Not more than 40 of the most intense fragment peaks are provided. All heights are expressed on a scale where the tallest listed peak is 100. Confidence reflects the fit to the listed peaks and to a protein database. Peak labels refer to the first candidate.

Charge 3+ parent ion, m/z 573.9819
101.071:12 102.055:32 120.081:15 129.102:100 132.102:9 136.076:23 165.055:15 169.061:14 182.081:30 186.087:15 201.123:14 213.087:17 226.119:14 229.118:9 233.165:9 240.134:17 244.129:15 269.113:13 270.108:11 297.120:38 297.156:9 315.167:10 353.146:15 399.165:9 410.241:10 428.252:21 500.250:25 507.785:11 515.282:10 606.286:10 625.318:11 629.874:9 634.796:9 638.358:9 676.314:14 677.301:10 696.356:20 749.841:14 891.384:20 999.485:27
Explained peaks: 132.10 = y1+ +L, 629.87 = y11++, 169.06 = b2-H2O+, 297.12 = b3-H2O+, 102.06 = a1+, 101.07 = immonium Q, 120.08 = immonium F
Best match: EGQFIDNKKASEKLL
ID confidence: uncertain, 60%

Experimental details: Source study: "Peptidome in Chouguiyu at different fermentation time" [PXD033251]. Sample origin: Siniperca chuatsi. Sample conditions: material: fermented fish (Chouguiyu); treatment: spontaneous fermentation; time: 8 days fermentation; extract: peptide extract (0.01 M HCl, ethanol deproteinised). The peptides went into the measurement without being digested by a protease. The measurements used Q Exactive HF as the mass spectrometer and HCD for fragmentation.